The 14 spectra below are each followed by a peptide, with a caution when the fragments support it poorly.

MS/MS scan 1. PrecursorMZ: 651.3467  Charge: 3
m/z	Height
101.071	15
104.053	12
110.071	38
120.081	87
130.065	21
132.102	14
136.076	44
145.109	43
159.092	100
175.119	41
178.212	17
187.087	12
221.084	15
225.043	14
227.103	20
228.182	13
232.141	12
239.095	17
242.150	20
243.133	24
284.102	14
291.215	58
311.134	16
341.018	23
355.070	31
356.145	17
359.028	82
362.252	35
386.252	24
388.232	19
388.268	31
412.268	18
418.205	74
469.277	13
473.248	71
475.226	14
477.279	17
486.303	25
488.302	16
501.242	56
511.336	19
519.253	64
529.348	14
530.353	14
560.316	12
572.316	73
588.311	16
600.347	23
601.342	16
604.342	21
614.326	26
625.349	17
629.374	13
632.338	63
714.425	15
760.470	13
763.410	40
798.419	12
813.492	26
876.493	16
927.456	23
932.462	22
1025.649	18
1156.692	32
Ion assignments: 132.102 = y1, 760.470 = y5, 232.141 = b1, 418.205 = b3, 519.253 = b4, 632.338 = b5, 932.462 = b7, 242.150 = y2-H2O, 243.133 = y2-NH3, 501.242 = b4-H2O, 614.326 = b5-H2O, 604.342 = a5, 629.374 = internal-QK[+144.1021]DL, 101.071 = imm(Q), 104.053 = imm(M), 159.092 = imm(W), 145.109 = cleaved tag
Likeliest peptide: [+144.1021]-SADTLWNMQK[+144.1021]DLQL picked at isotope +1, probability 0.99
Source protein: L-lactate dehydrogenase C chain (Ldhc, P00342)
Residues whose order the peaks leave open: A2-D3, W6-N7, M8-Q9, K10-Q13

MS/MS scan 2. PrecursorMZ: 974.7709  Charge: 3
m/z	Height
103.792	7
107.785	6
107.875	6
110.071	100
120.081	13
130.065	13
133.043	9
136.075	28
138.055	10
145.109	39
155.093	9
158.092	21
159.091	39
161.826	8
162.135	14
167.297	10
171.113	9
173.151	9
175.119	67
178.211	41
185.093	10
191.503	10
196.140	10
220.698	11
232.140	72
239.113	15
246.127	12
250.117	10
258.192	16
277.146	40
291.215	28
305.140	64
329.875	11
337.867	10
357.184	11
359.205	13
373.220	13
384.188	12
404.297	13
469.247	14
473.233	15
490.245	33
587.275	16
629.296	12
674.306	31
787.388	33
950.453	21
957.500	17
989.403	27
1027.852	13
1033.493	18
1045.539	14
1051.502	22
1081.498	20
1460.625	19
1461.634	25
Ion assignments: 175.119 = y1, 232.140 = y2, 989.403 = y9, 1460.625 = y13, 305.140 = b1, 473.233 = b3, 587.275 = b4, 674.306 = b5, 787.388 = b6, 950.453 = b7, 1051.502 = b8, 158.092 = y1-NH3, 1033.493 = b8-H2O, 277.146 = a1, 185.093 = internal-PS, 239.113 = internal-TH, 110.071 = imm(H), 133.043 = imm(C(cam)), 136.075 = imm(Y), 145.109 = cleaved tag, 1461.634 = y13 M+1
Likeliest peptide: [+144.1021]-C[+57.0215]PANSLYTHC[+57.0215]LPTC[+57.0215]LPSC[+57.0215]SNPDGR picked at isotope +1, probability 0.90
Residues whose order the peaks leave open: P2-A3, H9-L11, P12-L15, P16-D22

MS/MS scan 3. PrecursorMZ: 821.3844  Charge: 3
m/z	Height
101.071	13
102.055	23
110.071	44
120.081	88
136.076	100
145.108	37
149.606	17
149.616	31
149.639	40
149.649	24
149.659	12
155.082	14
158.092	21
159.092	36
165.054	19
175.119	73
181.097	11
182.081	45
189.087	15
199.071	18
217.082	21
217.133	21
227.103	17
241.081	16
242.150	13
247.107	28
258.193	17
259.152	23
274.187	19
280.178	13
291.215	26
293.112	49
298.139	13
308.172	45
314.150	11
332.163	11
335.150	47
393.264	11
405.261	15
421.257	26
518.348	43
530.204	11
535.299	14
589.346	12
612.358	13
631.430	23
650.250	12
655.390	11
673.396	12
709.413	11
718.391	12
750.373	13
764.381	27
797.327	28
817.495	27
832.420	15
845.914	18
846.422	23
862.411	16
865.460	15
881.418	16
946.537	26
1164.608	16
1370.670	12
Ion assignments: 182.081 = y1, 308.172 = b1, 421.257 = b2, 589.346 = b4, 718.391 = b5, 865.460 = b6, 1164.608 = b9, 764.381 = b12^2, 845.914 = b13^2, 293.112 = y2-H2O, 280.178 = a1, 393.264 = a2, 298.139 = internal-PAE, 314.150 = internal-PFS-H2O, 332.163 = internal-PFS, 102.055 = imm(E), 110.071 = imm(H), 120.081 = imm(F), 136.076 = imm(Y), 145.108 = cleaved tag, 846.422 = b13^2 M+1
Likeliest peptide: [+144.1021]-YLPAEFLADHPEYPFSEEY picked at isotope +1, probability 0.99
Source protein: Aldo-keto reductase family 1, member C12 (Akr1c12, Q91X42)
Residues whose order the peaks leave open: P3-A4, L7-D9, H10-E12, P14-E18

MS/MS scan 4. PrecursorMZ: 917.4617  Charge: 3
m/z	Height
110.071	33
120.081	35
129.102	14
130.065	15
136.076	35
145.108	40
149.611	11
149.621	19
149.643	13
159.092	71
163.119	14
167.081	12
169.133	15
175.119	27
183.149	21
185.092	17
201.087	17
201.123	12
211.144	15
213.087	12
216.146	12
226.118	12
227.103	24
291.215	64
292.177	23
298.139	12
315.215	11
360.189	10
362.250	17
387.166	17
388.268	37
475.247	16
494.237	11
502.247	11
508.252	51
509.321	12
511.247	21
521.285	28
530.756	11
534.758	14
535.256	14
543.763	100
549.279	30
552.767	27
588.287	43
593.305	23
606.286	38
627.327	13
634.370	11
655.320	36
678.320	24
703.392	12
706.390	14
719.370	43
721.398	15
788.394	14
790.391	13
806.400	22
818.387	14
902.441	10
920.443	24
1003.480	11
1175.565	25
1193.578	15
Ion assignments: 291.215 = y1, 362.250 = y2, 509.321 = y3, 1193.578 = y20^2, 216.146 = b1, 549.279 = b4, 678.320 = b5, 521.285 = a4, 120.081 = imm(F), 159.092 = imm(W), 145.108 = cleaved tag
Likeliest peptide: [+144.1021]-AFADEPPEPEASPSLWEIEFAK[+144.1021] picked at isotope +2, probability 0.55; else [+144.1021]-EEAERLSTDC[+57.0215]GMK[+144.1021]YIETSAK[+144.1021], probability 0.10

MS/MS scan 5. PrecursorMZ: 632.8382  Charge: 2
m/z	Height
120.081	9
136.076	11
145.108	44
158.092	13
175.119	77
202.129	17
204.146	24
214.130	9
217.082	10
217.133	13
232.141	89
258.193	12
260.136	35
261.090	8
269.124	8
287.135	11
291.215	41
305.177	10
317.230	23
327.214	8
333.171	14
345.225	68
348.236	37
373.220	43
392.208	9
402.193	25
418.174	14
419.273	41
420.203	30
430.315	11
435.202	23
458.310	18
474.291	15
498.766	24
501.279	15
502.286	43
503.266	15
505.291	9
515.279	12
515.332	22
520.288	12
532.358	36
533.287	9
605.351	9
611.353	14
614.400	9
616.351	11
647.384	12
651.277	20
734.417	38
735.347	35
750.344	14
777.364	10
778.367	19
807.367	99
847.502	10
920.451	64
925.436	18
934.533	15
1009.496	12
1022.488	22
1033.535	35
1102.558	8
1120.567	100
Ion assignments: 175.119 = y1, 435.202 = y3, 651.277 = y5, 750.344 = y6, 807.367 = y7, 920.451 = y8, 1033.535 = y9, 232.141 = b1, 345.225 = b2, 458.310 = b3, 515.332 = b4, 614.400 = b5, 158.092 = y1-NH3, 287.135 = y2-NH3, 418.174 = y3-NH3, 327.214 = b2-H2O, 204.146 = a1, 317.230 = a2, 430.315 = a3, 217.082 = internal-SE, 261.090 = internal-EM, 145.108 = cleaved tag
Likeliest peptide: [+144.1021]-SIIGVSEMER, probability 0.99
Mass error: +0.3 ppm
Source protein: Beta-defensin 9 (Defb9, Q8R2I6)
Residues whose order the peaks leave open: S6-E7, M8-E9

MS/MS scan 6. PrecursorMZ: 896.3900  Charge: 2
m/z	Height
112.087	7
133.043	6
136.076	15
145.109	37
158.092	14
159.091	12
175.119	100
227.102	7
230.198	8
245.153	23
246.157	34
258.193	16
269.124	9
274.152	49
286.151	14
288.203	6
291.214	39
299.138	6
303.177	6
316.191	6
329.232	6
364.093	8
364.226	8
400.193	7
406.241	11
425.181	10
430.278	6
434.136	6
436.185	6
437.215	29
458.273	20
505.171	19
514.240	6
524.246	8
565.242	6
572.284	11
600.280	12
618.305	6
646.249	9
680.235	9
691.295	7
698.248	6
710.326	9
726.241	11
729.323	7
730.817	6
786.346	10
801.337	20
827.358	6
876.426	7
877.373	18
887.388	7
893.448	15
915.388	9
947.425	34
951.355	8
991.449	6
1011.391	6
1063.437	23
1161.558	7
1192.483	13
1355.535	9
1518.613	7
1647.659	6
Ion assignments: 175.119 = y1, 303.177 = y2, 691.295 = y5, 877.373 = y6, 1063.437 = y8, 1192.483 = y9, 1355.535 = y10, 1518.613 = y11, 274.152 = b1, 437.215 = b2, 600.280 = b3, 729.323 = b4, 786.346 = b5, 915.388 = b6, 158.092 = y1-NH3, 286.151 = y2-NH3, 400.193 = y3-NH3, 514.240 = y4-NH3, 246.157 = a1, 572.284 = a3, 887.388 = a6, 112.087 = imm(R-NH3), 133.043 = imm(C(cam)), 136.076 = imm(Y), 159.091 = imm(W), 145.109 = cleaved tag
Likeliest peptide: [+144.1021]-EYYEGEWC[+57.0215]NNQR, probability 0.90
Mass error: +11.9 ppm
Source protein: MORN repeat-containing protein 3 (Morn3, Q8C5T4)
Residues whose order the peaks leave open: C8-N10

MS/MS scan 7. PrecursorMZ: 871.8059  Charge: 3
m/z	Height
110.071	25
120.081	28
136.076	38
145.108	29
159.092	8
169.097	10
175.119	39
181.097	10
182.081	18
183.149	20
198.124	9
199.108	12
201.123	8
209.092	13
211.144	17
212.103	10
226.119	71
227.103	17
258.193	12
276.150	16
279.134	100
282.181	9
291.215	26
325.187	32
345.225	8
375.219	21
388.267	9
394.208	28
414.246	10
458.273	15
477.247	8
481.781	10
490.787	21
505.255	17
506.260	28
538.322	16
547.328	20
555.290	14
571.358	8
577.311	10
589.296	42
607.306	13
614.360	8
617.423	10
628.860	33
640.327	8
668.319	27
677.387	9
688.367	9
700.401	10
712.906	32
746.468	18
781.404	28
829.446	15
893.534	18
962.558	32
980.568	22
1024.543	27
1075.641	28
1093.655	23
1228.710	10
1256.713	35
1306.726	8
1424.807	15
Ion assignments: 175.119 = y1, 555.290 = y5, 1024.543 = y10, 345.225 = b2, 505.255 = b3, 668.319 = b4, 781.404 = b5, 640.327 = a4, 136.076 = imm(Y), 145.108 = cleaved tag, 506.260 = b3 M+1
Likeliest peptide: [+144.1021]-SIC[+57.0215]YLLGQPEPLAPGTTLPAPDR picked at isotope +3, probability 0.60

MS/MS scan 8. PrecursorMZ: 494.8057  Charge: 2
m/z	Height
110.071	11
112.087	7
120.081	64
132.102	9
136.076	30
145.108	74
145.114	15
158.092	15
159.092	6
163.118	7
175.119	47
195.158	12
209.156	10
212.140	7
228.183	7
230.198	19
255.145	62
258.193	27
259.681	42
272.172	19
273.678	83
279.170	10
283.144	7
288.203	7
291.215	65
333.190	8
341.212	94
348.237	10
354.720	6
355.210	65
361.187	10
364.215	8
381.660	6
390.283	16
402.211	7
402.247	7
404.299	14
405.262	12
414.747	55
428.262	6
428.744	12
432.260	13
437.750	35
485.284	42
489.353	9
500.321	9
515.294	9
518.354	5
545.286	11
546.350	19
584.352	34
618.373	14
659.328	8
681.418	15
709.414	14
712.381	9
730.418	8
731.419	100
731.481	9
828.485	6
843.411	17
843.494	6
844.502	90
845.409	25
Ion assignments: 175.119 = y1, 272.172 = y2, 428.262 = y4, 485.284 = y5, 584.352 = y6, 731.419 = y7, 258.193 = b1, 405.262 = b2, 618.373 = b5, 158.092 = y1-NH3, 255.145 = y2-NH3, 230.198 = a1, 361.187 = internal-FVGG, 112.087 = imm(R-NH3), 120.081 = imm(F), 145.108 = cleaved tag
Likeliest peptide: [+144.1021]-IFVGGVPR, probability 0.99
Mass error: -1.9 ppm
Residues whose order the peaks leave open: none

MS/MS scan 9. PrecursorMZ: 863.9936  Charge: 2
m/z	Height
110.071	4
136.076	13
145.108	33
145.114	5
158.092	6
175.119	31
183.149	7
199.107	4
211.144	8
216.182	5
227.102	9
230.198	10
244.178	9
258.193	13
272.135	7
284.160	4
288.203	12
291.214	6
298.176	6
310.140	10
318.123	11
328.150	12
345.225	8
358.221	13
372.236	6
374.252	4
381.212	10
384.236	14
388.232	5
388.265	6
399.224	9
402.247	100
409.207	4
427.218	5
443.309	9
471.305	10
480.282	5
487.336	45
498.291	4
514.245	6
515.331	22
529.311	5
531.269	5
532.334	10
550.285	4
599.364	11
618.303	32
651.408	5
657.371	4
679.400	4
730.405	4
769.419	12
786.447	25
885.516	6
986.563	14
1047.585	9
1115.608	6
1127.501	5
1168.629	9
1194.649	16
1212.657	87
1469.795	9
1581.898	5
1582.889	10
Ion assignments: 175.119 = y1, 388.232 = y3, 786.447 = y7, 885.516 = y8, 986.563 = y9, 1115.608 = y10, 1212.657 = y11, 1469.795 = y14, 258.193 = b1, 345.225 = b2, 402.247 = b3, 515.331 = b4, 158.092 = y1-NH3, 272.135 = y2-NH3, 769.419 = y7-NH3, 1194.649 = y11-H2O, 384.236 = b3-H2O, 230.198 = a1, 374.252 = a3, 487.336 = a4, 183.149 = internal-IP-CO, 199.107 = internal-PE-CO, 211.144 = internal-IP, 227.102 = internal-PE, 298.176 = internal-TVP, 310.140 = internal-PET-H2O, 328.150 = internal-PET, 399.224 = internal-PLST, 427.218 = internal-PETV, 498.291 = internal-PLSTV, 145.108 = cleaved tag
Likeliest peptide: [+144.1021]-LSGIPETVPLSTVNR, probability 0.99
Mass error: -1.2 ppm
Residues whose order the peaks leave open: P9-T12, V13-N14

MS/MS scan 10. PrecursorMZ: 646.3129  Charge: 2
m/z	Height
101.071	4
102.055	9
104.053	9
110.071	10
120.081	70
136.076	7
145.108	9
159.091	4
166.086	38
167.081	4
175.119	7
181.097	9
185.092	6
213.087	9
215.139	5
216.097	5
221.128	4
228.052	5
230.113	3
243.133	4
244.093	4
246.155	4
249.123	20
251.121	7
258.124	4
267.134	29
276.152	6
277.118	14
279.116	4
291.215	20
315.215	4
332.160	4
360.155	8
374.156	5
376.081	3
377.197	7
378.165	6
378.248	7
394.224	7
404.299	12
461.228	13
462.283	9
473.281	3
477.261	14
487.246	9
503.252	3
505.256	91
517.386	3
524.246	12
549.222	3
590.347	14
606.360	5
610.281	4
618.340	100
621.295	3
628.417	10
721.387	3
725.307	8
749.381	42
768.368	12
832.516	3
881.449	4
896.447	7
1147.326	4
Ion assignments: 166.086 = y1, 267.134 = y2, 276.152 = b1, 377.197 = b2, 505.256 = b3, 618.340 = b4, 749.381 = b5, 896.447 = b6, 249.123 = y2-H2O, 378.165 = y3-H2O, 487.246 = b3-H2O, 477.261 = a3, 590.347 = a4, 721.387 = a5, 230.113 = internal-TQ, 251.121 = internal-MF-CO, 277.118 = internal-FE, 279.116 = internal-MF, 101.071 = imm(Q), 102.055 = imm(E), 104.053 = imm(M), 120.081 = imm(F), 145.108 = cleaved tag
Likeliest peptide: [+144.1021]-MTQIMFETF, probability 0.99
Mass error: +0.2 ppm
Residues whose order the peaks leave open: none

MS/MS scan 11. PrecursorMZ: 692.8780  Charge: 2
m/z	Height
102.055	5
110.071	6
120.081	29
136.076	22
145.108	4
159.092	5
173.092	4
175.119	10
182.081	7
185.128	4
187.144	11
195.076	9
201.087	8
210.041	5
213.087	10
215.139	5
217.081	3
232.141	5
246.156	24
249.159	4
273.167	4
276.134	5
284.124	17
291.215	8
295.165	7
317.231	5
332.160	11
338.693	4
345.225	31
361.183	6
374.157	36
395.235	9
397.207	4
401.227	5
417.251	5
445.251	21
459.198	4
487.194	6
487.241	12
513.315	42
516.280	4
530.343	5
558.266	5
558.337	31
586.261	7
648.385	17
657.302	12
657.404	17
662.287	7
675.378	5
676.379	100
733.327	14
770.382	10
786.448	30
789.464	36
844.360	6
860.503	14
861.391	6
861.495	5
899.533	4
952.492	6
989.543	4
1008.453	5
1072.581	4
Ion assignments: 182.081 = y1, 295.165 = y2, 232.141 = b1, 345.225 = b2, 513.315 = b4, 676.379 = b5, 789.464 = b6, 860.503 = b7, 989.543 = b8, 1072.581 = b9-H2O, 317.231 = a2, 648.385 = a5, 332.160 = internal-PAY, 516.280 = internal-PAYLA, 102.055 = imm(E), 136.076 = imm(Y), 145.108 = cleaved tag
Likeliest peptide: [+144.1021]-SIPAYLAETLY, probability 0.99
Mass error: +0.5 ppm
Source protein: Annexin A5 (Anxa5, P48036)
Residues whose order the peaks leave open: P3-A4

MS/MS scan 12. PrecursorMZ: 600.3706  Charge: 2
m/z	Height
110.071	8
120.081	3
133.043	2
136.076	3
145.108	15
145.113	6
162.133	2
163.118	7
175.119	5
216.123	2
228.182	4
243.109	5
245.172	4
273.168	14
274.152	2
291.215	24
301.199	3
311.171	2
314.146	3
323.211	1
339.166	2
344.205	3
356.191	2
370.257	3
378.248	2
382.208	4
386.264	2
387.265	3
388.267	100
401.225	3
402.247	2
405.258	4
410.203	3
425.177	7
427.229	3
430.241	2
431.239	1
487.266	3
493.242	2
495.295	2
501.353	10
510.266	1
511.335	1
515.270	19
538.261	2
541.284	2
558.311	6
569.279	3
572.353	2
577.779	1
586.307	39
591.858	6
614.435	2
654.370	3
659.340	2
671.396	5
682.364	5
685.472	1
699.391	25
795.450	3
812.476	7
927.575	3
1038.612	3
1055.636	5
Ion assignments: 291.215 = y1, 388.267 = y2, 501.353 = y3, 614.435 = y4, 685.472 = y5, 927.575 = y8, 273.168 = b1, 344.205 = b2, 401.225 = b3, 515.270 = b4, 586.307 = b5, 699.391 = b6, 812.476 = b7, 370.257 = y2-H2O, 569.279 = b5-NH3, 682.364 = b6-NH3, 795.450 = b7-NH3, 245.172 = a1, 558.311 = a5, 671.396 = a6, 591.858 = parent-NH3^2, 243.109 = internal-AGN, 314.146 = internal-AGNA, 356.191 = internal-GNAL, 145.108 = cleaved tag
Likeliest peptide: [+144.1021]-QAGNALLPK[+144.1021], probability 0.99
Mass error: -0.9 ppm
Source protein: Aldo-keto reductase family 1 member B7 (Akr1b7, P21300)
Residues whose order the peaks leave open: none

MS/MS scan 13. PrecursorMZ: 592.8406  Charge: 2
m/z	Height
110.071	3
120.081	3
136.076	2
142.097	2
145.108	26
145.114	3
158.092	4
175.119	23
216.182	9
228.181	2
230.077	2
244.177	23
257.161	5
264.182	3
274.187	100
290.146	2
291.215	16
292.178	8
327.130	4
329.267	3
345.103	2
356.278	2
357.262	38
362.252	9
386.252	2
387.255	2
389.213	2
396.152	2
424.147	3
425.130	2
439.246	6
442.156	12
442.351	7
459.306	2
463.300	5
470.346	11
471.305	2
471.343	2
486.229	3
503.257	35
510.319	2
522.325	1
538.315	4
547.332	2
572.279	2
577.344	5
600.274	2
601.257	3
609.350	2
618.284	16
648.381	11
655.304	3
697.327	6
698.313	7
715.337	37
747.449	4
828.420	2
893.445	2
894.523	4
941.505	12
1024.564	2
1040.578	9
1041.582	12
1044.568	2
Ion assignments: 175.119 = y1, 274.187 = y2, 389.213 = y3, 503.257 = y4, 618.284 = y5, 715.337 = y6, 828.420 = y7, 941.505 = y8, 244.177 = b1, 357.262 = b2, 470.346 = b3, 158.092 = y1-NH3, 257.161 = y2-NH3, 486.229 = y4-NH3, 600.274 = y5-H2O, 601.257 = y5-NH3, 697.327 = y6-H2O, 698.313 = y6-NH3, 216.182 = a1, 329.267 = a2, 442.351 = a3, 230.077 = internal-N[+0.9840]N, 327.130 = internal-PN[+0.9840]N, 345.103 = internal-N[+0.9840]ND, 442.156 = internal-PN[+0.9840]ND, 145.108 = cleaved tag
Likeliest peptide: [+144.1021]-VLIPN[+0.9840]NDVR, probability 0.98
Mass error: -1.4 ppm
Source protein: Leucine rich repeat containing 37 (Lrrc37, A2A9H6)
Residues whose order the peaks leave open: none

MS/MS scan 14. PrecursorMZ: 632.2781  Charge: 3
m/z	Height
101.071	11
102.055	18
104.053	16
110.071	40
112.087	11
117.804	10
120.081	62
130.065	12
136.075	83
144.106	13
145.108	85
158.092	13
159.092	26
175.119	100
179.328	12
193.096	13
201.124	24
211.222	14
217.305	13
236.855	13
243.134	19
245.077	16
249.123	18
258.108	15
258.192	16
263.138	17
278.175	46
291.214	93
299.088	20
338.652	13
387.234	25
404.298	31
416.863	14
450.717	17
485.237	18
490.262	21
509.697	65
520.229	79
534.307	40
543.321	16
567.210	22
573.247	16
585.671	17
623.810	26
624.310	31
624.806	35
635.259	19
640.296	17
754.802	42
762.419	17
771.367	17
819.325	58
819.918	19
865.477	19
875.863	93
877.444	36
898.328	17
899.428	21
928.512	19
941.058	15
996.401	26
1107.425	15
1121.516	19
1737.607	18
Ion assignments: 175.119 = y1, 520.229 = y4, 635.259 = y5, 996.401 = y8, 567.210 = y9^2, 754.802 = y12^2, 819.325 = y13^2, 258.192 = b1, 387.234 = b2, 534.307 = b3, 762.419 = b5, 899.428 = b6, 158.092 = y1-NH3, 102.055 = imm(E), 104.053 = imm(M), 112.087 = imm(R-NH3), 120.081 = imm(F), 145.108 = cleaved tag
Likeliest peptide: [+144.1021]-IEFLDDVMMDAC[+57.0215]NR plus a sodium ion in place of a proton (+21.982 Da), site not determined, probability 0.90
Source protein: Probable D-lactate dehydrogenase, mitochondrial (Ldhd, Q7TNG8)

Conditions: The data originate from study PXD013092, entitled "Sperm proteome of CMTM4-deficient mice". In terms of species, the sample is from Mus musculus. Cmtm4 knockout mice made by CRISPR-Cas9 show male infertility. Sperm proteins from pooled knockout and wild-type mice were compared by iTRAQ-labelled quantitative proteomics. Conditions of this sample: material: sperm; itraq mix: Cmtm4 knockout and wild type. The protease used was trypsin. The data come from Q Exactive.